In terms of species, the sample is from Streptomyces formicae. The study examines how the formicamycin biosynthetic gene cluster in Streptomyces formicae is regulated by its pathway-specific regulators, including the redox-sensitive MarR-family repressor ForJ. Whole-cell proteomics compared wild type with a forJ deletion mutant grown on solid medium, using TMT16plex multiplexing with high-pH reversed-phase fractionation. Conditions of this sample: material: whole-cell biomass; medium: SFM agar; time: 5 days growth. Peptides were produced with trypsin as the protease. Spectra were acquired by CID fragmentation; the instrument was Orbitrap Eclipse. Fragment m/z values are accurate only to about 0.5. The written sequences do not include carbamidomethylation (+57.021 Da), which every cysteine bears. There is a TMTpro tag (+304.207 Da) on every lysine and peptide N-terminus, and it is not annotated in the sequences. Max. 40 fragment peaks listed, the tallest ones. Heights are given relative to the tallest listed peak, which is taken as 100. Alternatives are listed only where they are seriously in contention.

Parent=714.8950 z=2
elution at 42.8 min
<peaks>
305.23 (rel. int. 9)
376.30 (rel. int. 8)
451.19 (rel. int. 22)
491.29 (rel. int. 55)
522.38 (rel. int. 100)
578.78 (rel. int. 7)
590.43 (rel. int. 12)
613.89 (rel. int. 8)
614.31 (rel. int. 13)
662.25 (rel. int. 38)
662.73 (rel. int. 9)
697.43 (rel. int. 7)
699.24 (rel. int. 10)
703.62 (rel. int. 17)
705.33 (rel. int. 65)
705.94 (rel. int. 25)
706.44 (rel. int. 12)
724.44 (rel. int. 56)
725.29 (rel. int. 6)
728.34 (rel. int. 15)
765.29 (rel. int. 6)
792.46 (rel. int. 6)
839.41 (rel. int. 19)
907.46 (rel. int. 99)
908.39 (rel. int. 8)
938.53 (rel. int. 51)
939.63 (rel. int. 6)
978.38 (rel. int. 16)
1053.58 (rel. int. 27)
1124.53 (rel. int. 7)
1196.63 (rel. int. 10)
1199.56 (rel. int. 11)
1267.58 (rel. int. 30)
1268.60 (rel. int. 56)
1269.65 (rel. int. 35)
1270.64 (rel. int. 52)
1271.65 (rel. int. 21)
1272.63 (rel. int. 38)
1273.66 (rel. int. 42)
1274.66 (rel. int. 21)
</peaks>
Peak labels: y2 at 522.38, b6 at 907.46, b4 at 705.33, y4 at 724.44, b2 at 491.29, y6 at 938.53, y7 at 1053.58, precursor-18^2 at 705.94, y1 at 451.19, y5 at 839.41, b7 at 978.38, b3 at 590.43, b6 M+1 at 908.39, b1 at 376.30, y6 M+1 at 939.63, y4 M+1 at 725.29, b5 at 792.46
Best hit: ADVDSDAK
Confidence: 99%
Molecular formula: C48[13C]14H103N11[15N]4O22 | Explained intensity: 55% | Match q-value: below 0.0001 | Protein's organism: Streptomyces formicae